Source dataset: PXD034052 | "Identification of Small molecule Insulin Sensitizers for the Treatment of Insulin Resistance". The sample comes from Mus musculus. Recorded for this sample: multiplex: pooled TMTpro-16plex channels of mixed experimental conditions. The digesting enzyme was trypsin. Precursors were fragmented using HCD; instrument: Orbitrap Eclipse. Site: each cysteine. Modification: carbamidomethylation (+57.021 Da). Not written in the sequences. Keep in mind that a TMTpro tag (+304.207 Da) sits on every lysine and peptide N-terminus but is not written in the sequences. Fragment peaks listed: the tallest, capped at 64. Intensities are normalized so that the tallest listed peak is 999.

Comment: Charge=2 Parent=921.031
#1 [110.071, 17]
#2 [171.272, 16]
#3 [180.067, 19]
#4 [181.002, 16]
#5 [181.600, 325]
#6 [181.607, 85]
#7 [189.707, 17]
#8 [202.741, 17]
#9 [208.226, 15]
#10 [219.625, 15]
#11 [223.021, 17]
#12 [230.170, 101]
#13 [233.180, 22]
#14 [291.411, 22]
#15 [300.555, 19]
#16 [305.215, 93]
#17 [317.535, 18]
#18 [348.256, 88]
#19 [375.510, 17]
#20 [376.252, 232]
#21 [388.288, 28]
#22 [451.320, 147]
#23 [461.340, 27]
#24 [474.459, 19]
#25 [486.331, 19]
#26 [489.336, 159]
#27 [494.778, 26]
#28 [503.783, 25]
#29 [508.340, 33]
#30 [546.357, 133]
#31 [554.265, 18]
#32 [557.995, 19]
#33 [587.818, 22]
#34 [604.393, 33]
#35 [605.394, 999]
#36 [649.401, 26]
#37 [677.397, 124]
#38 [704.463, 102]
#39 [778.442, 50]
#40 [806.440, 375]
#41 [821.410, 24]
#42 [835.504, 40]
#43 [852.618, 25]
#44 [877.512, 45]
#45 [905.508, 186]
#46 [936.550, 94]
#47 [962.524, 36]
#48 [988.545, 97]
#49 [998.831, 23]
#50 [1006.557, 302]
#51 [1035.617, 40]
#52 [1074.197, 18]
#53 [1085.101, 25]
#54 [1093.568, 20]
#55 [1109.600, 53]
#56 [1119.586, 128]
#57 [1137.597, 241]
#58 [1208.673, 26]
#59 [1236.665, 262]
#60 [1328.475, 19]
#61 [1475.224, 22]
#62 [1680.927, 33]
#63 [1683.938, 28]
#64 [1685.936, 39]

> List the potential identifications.
ALGMEVTMVPGK
Estimated confidence: 99%
Not ruled out: none

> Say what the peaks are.
m/z 451.320: y1
m/z 508.340: y2
m/z 605.394: y3
m/z 704.463: y4
m/z 835.504: y5
m/z 936.550: y6
m/z 1035.617: y7
m/z 376.252: b1
m/z 489.336: b2
m/z 546.357: b3
m/z 677.397: b4
m/z 806.440: b5
m/z 905.508: b6
m/z 1006.557: b7
m/z 1137.597: b8
m/z 1236.665: b9
m/z 988.545: b7-H2O
m/z 1119.586: b8-H2O
m/z 348.256: a1
m/z 461.340: a2
m/z 649.401: a4
m/z 778.442: a5
m/z 877.512: a6
m/z 1109.600: a8
m/z 1208.673: a9
m/z 305.215: intact tag

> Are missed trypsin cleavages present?
No missed cleavages.

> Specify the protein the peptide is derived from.
Uroporphyrinogen decarboxylase (Urod, P70697), residues 93 to 104.